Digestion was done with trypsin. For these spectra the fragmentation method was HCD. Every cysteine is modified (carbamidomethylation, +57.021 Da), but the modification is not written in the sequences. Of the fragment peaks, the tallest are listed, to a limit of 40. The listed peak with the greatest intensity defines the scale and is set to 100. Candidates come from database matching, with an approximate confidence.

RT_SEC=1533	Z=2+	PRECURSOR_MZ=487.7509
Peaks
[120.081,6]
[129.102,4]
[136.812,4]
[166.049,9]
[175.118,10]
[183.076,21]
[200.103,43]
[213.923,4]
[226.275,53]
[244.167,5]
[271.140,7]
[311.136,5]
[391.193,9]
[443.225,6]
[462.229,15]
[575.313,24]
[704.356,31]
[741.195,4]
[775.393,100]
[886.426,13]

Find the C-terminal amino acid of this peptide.
R (arginine).

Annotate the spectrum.
175.118 y1 +R, 391.193 y3 +SE, 462.229 y4 +A, 575.313 y5 +L, 704.356 y6 +E, 775.393 y7 +A, 200.103 b2 +AQ, 271.140 b3 +A, 886.426 y8-NH3, 443.225 y8-H2O++, 183.076 b2-NH3

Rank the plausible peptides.
AQAELASER
Posterior probability: 99%
Alternative assignments: none in contention

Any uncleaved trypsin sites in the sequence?
Missed sites: 0.

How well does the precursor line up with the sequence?
Calculation gives m/z 487.7487, hence an error of +4.5 ppm.